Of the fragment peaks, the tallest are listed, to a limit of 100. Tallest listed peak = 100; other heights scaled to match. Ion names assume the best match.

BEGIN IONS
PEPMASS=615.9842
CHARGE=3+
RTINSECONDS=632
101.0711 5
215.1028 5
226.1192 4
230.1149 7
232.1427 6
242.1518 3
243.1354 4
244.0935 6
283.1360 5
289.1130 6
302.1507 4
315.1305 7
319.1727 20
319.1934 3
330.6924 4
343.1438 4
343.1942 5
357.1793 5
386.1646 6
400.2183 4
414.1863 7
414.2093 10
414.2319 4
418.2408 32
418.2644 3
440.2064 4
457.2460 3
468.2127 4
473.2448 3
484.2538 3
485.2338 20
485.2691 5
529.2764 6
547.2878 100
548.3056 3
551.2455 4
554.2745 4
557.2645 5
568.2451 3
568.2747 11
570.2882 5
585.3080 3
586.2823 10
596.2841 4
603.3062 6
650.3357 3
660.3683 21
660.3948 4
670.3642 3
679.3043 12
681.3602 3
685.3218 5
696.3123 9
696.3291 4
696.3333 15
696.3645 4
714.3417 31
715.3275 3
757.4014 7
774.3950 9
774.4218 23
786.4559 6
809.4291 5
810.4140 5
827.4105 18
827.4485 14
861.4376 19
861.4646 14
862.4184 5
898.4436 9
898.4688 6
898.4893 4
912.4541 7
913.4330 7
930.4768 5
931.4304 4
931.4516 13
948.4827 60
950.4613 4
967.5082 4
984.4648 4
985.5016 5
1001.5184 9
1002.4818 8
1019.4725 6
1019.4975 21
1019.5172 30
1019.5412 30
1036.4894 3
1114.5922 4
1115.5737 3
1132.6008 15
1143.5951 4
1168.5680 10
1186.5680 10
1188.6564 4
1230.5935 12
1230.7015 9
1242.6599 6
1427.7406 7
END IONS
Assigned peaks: immonium Q 101.0711; b(2) 215.1028; internal TQ 230.1149; y(2) 232.1427; internal QI 242.1518; internal IE 243.1354; internal DQ 244.0935; internal SSN 289.1130; y(3)-NH3 302.1507; internal DQA 315.1305; y(3) 319.1727; y(6)^2 330.6924; internal NIE 357.1793; internal QIAS 400.2183; y(4) 418.2408; b(5)-NH3 468.2127; b(5) 485.2338; y(5)-H2O 529.2764; y(5) 547.2878; b(6)-H2O 568.2747; b(6) 586.2823; y(6) 660.3683; y(13)^2 681.3602; b(7)-H2O 696.3291; b(7) 714.3417; y(7) 774.4218; b(8)-H2O 809.4291; b(8)-NH3 810.4140; b(8) 827.4105; y(8) 861.4376; b(9) 898.4688; y(9)-H2O 930.4768; y(9)-NH3 931.4516; y(9) 948.4827; b(10) 985.5016; y(10)-H2O 1001.5184; y(10)-NH3 1002.4818; y(10) 1019.5172; y(11)-H2O 1114.5922; y(11)-NH3 1115.5737; y(11) 1132.6008; b(12)-H2O 1168.5680; b(12) 1186.5680; y(12)-H2O 1242.6599
Leading candidate: VDQAATQIASSNIEVSGR
Confidence: 99%
PTMs: none | Molecular formula: C75H128N24O30 | Calculated mass: 1844.9228 Da | Explained intensity: 62% | Cleavages seen: 13 of 17

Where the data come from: organism=Pseudomonas syringae. The digest was prepared with trypsin. These spectra were measured on TripleTOF 5600.